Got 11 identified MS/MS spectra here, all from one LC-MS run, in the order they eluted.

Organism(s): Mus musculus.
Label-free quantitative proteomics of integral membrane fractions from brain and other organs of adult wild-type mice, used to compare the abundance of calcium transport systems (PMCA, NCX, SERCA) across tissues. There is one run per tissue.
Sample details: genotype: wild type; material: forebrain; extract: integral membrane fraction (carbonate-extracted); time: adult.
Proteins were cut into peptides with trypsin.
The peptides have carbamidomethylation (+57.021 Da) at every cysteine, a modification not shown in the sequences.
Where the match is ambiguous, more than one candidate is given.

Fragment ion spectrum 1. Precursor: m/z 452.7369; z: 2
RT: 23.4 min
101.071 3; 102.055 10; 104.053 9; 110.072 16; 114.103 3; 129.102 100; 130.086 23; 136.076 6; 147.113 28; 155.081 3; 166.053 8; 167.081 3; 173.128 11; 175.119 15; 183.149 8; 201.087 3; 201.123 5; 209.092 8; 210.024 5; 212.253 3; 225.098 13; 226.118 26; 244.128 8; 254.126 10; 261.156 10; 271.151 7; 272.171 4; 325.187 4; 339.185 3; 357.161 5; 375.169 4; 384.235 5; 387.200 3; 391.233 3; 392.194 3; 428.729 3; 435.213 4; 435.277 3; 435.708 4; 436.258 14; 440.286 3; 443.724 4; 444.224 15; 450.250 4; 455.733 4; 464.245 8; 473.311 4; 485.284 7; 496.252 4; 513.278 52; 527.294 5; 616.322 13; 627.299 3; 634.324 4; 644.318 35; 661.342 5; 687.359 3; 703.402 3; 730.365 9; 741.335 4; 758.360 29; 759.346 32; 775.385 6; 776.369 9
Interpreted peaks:
129.102	y1-H2O
513.278	b4
644.318	b5
758.360	b6
147.113	y1
130.086	y1-NH3
444.224	p-NH3++
616.322	a5
261.156	y2
254.126	b2-NH3
102.055	immonium E
104.053	immonium M
730.365	a6
244.128	y2-NH3
485.284	a4
271.151	b2
384.235	b3
496.252	b4-NH3
741.335	b6-NH3
375.169	y3-NH3
634.324	y5
392.194	y3
387.200	y6-NH3++
Leading candidate: NRLEMNK (secure)
Modified residues: none | Calculated monoisotopic mass: 903.4596 Da | Precursor neutral mass: 903.459 Da

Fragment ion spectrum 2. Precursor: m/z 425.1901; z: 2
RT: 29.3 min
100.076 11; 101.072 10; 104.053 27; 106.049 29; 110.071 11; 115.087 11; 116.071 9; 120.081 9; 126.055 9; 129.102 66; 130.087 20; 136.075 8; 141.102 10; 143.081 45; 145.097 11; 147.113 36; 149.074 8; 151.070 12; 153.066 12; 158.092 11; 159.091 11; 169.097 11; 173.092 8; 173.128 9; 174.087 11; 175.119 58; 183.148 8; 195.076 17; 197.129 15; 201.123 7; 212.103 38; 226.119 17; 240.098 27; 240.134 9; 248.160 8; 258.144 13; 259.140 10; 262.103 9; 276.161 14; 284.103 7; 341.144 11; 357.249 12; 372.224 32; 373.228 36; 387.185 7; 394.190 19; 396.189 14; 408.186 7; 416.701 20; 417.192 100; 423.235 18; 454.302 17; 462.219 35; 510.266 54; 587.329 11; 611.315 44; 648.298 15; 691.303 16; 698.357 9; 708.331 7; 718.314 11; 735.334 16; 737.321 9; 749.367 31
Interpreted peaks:
129.102	y1-H2O
147.113	y1
462.219	y4
130.087	y1-NH3
735.334	y6
648.298	y5
258.144	y2-H2O
159.091	immonium W
174.087	a2
718.314	y6-NH3
387.185	y3-H2O
Leading candidate: NSWGEEK (probable)
Modified residues: none | Calculated monoisotopic mass: 848.3664 Da | Precursor neutral mass: 848.366 Da

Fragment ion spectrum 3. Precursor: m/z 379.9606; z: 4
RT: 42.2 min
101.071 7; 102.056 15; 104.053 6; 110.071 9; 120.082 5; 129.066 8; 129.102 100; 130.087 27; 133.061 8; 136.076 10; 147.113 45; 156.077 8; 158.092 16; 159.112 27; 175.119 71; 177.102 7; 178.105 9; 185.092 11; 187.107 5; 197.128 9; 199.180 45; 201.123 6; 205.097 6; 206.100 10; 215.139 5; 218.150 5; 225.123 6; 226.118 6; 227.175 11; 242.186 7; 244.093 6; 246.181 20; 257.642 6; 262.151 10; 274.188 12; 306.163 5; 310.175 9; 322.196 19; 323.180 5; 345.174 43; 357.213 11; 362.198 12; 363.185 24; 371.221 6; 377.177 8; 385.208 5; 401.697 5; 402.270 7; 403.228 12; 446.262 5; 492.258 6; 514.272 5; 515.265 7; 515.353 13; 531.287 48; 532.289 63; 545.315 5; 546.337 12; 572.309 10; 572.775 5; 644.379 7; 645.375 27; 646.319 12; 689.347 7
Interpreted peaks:
129.102	y1-H2O
147.113	y1
345.174	y6++
130.087	y1-NH3
246.181	y2
102.056	immonium E
357.213	y3-H2O
242.186	b2
689.347	y6
572.775	y10-H2O++
446.262	y4
Leading candidate: LKIETDKENAEVK (probable)
Modified residues: none | Calculated monoisotopic mass: 1515.8144 Da | Precursor neutral mass: 1515.813 Da

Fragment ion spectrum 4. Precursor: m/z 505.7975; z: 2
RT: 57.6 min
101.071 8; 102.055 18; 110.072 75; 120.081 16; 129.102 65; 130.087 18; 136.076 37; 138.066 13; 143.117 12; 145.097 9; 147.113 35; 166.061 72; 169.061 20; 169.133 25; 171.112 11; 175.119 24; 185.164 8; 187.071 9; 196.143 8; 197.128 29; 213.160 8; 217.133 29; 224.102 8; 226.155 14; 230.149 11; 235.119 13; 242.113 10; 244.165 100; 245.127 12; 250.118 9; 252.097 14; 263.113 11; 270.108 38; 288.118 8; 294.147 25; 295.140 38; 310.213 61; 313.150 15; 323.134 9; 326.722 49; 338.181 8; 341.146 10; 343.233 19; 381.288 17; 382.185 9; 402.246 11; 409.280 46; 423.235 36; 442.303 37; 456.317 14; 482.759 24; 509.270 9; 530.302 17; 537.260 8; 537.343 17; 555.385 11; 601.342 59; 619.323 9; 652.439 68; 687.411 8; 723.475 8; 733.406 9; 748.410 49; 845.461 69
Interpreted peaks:
244.165	y2
652.439	y6
129.102	y1-H2O
310.213	PVL internal
326.722	y6++
409.280	PVLV internal
270.108	b3-H2O
147.113	y1
169.061	b2-H2O
343.233	y3
130.087	y1-NH3
102.055	a1
456.317	y4
226.155	y2-H2O
555.385	y5
341.146	b4-H2O
187.071	b2
723.475	y7
537.260	b6-H2O
288.118	b3
Leading candidate: EGTAPVLVPK (secure)
Modified residues: none | Calculated monoisotopic mass: 1009.5808 Da | Precursor neutral mass: 1009.580 Da

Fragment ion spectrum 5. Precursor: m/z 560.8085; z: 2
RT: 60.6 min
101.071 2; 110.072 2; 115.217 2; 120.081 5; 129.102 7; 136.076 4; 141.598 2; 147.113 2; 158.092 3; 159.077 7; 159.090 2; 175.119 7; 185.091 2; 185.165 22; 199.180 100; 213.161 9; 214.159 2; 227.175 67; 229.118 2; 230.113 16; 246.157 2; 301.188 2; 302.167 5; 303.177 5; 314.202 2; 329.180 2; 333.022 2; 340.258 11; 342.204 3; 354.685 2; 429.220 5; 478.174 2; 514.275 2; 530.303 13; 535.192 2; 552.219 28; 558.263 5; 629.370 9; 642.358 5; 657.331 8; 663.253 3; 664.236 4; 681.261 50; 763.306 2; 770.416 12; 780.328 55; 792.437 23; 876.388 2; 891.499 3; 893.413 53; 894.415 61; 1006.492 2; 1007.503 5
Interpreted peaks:
792.437	y7
230.113	b3
530.303	y5
629.370	y6
159.077	b2
175.119	y1
136.076	immonium Y
891.499	y8
158.092	y1-NH3
301.188	a4
329.180	b4
Leading candidate: TGAVYVGAINR (probable)
Modified residues: none | Calculated monoisotopic mass: 1119.6037 Da | Precursor neutral mass: 1119.602 Da

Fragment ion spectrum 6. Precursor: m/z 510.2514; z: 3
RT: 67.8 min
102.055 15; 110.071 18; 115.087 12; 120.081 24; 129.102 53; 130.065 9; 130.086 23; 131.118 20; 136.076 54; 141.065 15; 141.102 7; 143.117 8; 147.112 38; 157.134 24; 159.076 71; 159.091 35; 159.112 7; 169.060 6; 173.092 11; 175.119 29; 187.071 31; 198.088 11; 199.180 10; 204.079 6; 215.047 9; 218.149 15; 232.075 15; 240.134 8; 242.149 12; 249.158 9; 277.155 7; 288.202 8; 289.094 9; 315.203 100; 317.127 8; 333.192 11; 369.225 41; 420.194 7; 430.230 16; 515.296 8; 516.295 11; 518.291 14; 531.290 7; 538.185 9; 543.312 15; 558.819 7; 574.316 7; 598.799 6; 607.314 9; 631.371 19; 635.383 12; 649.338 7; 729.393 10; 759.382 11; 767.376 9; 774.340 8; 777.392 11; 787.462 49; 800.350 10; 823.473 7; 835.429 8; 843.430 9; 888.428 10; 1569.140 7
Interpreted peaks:
315.203	y3
159.076	a2
129.102	y1-H2O
147.112	y1
159.091	immonium W
187.071	b2
130.086	y1-NH3
430.230	y4
218.149	y2
102.055	immonium E
543.312	y5
800.350	b7
729.393	y6
607.314	y10++
843.430	y7
598.799	y10-NH3++
169.060	b2-H2O
Leading candidate: DAENQKNWLDPAK (secure)
Modified residues: none | Calculated monoisotopic mass: 1527.7318 Da | Precursor neutral mass: 1527.732 Da

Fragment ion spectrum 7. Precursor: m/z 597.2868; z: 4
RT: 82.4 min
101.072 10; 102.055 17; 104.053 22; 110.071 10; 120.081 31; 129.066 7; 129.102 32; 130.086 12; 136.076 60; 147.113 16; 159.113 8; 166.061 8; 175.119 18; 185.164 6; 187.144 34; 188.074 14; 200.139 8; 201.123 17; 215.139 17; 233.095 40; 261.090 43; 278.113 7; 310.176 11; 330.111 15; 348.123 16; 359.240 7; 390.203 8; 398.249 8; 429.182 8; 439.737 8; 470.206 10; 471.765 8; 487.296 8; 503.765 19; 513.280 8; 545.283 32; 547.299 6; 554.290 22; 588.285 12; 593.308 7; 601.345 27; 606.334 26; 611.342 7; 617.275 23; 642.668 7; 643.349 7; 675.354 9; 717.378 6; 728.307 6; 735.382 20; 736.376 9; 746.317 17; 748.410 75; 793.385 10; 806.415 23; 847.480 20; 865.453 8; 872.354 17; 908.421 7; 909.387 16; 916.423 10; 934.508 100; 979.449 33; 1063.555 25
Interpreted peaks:
136.076	immonium Y
545.283	b9-H2O++
129.102	y1-H2O
120.081	immonium F
617.275	y4
554.290	b9++
104.053	immonium M
503.765	b8++
746.317	y5
102.055	immonium E
909.387	y6
147.113	y1
130.086	y1-NH3
310.176	y2
101.072	immonium Q
470.206	y3
110.071	immonium H
675.354	b11++
439.737	b7++
398.249	b3
390.203	b6++
728.307	y5-H2O
Leading candidate: LQRPHM[Oxidation]VQTLEQYEFCYK (secure)
Modified residues: oxidation on M6 | Calculated monoisotopic mass: 2385.1246 Da | Precursor neutral mass: 2385.118 Da
Probably mixed in: MESVFNQAIR, charge 2, m/z 597.80; its peaks: y1 175.119, b2 261.090, b3 348.123, y3 359.240, y4 487.296, y5 601.345, y6 748.410, y7 847.480, y8 934.508, y9 1063.555

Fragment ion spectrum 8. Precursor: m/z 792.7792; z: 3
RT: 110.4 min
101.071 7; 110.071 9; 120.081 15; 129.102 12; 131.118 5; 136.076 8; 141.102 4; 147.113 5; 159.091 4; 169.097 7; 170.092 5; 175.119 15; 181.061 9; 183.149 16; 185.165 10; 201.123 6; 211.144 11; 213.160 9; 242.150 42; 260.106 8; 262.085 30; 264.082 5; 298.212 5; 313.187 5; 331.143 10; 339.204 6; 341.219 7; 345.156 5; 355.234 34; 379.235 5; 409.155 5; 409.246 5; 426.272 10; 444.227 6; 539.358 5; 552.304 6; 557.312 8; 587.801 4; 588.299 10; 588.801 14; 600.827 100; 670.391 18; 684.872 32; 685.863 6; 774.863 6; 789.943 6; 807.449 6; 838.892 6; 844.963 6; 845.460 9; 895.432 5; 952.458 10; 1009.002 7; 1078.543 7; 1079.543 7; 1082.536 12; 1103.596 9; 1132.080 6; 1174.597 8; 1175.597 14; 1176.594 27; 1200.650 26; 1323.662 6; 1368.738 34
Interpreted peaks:
600.827	y11++
242.150	b2
1368.738	y13
355.234	b3
684.872	y13++
1200.650	y11
670.391	b6
183.149	PI-CO internal
175.119	y1
211.144	PI internal
331.143	AMQ internal
185.165	VL-CO internal
426.272	QLIA internal
1103.596	y10
110.071	immonium H
213.160	VL internal
845.460	b16-NH3++
260.106	MQ internal
169.097	PA internal
101.071	immonium Q
789.943	y15++
444.227	IAMQ internal
844.963	b16-H2O++
807.449	y7
552.304	y10++
339.204	QPI internal
539.358	b5
379.235	PIPA internal
298.212	LIA internal
141.102	PA-CO internal
Leading candidate: IQLIAMQPIPAPPAQHPVLADR (probable)
Modified residues: none | Calculated monoisotopic mass: 2375.3148 Da | Precursor neutral mass: 2375.316 Da

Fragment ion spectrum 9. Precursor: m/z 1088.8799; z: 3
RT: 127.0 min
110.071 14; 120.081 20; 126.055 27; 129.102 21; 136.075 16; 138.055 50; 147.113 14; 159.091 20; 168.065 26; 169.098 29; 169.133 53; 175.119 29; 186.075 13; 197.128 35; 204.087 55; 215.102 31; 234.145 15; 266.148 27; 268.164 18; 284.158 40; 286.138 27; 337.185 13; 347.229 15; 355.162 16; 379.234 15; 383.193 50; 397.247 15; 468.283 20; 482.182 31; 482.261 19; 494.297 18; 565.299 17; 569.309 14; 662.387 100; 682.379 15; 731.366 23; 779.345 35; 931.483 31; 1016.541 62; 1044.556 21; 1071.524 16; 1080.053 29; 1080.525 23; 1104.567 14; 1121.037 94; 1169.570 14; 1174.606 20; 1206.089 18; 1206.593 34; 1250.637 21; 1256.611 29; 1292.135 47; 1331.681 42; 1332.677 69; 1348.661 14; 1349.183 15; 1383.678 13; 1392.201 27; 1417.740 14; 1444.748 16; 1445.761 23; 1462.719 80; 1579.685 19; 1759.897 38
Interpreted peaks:
662.387	y6
1121.037	y20++
1462.719	y13
1016.541	y9
169.133	PV-CO internal
383.193	b4
1292.135	y24++
1759.897	y16
197.128	PV internal
1206.593	y22++ M+1
215.102	b2
482.182	PCSH internal
169.098	AP internal
1256.611	y23++
1392.201	y26++
286.138	b3
1250.637	y11
129.102	y1-H2O
468.283	PVSLA internal
120.081	immonium F
482.261	b5
494.297	y4
268.164	APV internal
1206.089	y22++
355.162	PEQ internal
347.229	y3
234.145	y2
682.379	b7
397.247	PVSL internal
110.071	immonium H
147.113	y1
1383.678	y26-NH3++
Leading candidate: VDAPVSLATGIPCSHPSIPDSFPEQPAFLSK (secure)
Modified residues: only the fixed ones | Calculated monoisotopic mass: 3263.6173 Da | Precursor neutral mass: 3263.618 Da

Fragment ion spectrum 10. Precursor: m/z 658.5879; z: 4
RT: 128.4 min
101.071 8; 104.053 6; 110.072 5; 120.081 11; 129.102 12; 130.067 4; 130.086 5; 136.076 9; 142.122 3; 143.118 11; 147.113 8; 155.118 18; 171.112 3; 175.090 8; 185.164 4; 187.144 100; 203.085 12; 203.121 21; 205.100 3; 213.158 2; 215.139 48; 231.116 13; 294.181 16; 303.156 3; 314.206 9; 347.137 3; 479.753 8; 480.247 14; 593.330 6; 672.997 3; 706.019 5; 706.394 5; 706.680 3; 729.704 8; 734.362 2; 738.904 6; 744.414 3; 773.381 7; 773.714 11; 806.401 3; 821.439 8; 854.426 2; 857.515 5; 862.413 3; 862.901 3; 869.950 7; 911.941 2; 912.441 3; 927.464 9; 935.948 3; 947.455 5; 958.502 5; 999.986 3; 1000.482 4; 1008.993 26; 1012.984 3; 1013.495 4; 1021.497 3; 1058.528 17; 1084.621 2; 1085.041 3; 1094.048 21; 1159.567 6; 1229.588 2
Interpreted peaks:
187.144	a2
215.139	b2
1008.993	y16++
203.121	VM-CO internal
1094.048	y18++
1058.528	y17++
294.181	y2
480.247	y4
231.116	VM internal
203.085	MA internal
129.102	y1-H2O
143.118	AV-CO internal
120.081	immonium F
136.076	immonium Y
314.206	b3
927.464	y15++
147.113	y1
175.090	MA-CO internal
821.439	y7
479.753	y8++
729.704	y18+++
773.381	b13++
869.950	y14++
104.053	immonium M
738.904	y12++
593.330	y5
1159.567	y19++
706.019	y17+++
110.072	immonium H
130.086	y1-NH3
958.502	y8
1000.482	y16-NH3++
185.164	LV-CO internal
672.997	y16+++
171.112	AV internal
806.401	y20+++
999.986	y16-H2O++
1085.041	y18-H2O++
213.158	LV internal
Leading candidate: TLVMAVYDFDRFSKHDIIGEFK (secure)
Modified residues: none | Calculated monoisotopic mass: 2630.3203 Da | Precursor neutral mass: 2630.322 Da

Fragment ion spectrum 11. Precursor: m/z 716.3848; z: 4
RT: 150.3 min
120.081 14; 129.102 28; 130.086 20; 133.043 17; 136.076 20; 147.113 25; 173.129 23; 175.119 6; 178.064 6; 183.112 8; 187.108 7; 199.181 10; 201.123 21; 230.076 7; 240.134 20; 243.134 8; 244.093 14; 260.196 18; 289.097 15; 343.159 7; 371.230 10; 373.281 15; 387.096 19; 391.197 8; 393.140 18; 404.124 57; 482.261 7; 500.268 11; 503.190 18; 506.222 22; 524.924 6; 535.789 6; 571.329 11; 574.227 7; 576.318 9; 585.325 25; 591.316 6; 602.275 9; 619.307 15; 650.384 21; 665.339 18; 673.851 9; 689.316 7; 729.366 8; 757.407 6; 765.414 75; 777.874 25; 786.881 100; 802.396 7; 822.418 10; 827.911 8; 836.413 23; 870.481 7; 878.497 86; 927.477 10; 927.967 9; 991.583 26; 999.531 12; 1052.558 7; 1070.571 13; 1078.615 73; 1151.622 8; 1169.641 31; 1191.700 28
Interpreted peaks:
786.881	b13++
878.497	y7
765.414	y6
1078.615	y9
404.124	CQD internal
1169.641	b10
1191.700	y10
129.102	y1-H2O
991.583	y8
777.874	b13-H2O++
147.113	y1
585.325	b10++
173.129	LS-CO internal
836.413	b14++
506.222	LDNY internal
650.384	y5
201.123	LS internal
240.134	b2-H2O
130.086	y1-NH3
136.076	immonium Y
665.339	b11++
393.140	DNY internal
260.196	y2
503.190	VCQD internal
133.043	immonium C(cam)
289.097	CQ internal
373.281	y3
244.093	QD internal
1070.571	b9
999.531	b8
500.268	b4
927.477	b16-H2O++
371.230	b3
576.318	b10-H2O++
927.967	b16-NH3++
243.134	IE internal
391.197	NYL internal
183.112	LS-H2O internal
827.911	b14-NH3++
1151.622	b10-H2O
729.366	b12++
343.159	QDV internal
482.261	b4-H2O
230.076	DN internal
1052.558	b9-H2O
870.481	b7
524.924	b13+++
535.789	b9++
757.407	b6
Leading candidate: EKIEKELEAVCQDVLSLLDNYLIK (secure)
Modified residues: only the fixed ones | Calculated monoisotopic mass: 2861.5096 Da | Precursor neutral mass: 2861.510 Da